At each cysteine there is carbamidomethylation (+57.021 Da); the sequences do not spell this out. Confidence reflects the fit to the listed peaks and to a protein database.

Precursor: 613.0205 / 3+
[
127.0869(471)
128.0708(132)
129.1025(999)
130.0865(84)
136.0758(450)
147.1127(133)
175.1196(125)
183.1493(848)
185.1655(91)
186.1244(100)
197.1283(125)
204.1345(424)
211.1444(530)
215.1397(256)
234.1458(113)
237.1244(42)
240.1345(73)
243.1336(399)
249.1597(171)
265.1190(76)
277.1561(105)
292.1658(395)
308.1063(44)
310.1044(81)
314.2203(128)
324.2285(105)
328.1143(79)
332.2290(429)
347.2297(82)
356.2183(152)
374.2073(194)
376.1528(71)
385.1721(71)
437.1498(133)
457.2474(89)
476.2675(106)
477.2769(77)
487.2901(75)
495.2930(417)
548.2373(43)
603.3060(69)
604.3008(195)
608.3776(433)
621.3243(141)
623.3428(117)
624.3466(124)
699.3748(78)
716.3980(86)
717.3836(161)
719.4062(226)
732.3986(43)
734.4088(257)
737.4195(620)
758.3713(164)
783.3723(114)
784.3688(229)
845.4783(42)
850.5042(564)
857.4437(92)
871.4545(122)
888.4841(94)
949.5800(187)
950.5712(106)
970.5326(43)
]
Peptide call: unknown
Neutral mass: 1836.040 Da

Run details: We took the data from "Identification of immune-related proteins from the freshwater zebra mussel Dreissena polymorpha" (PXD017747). The sample derives from Dreissena polymorpha. Proteins were digested with trypsin. The spectra were recorded on Q Exactive HF.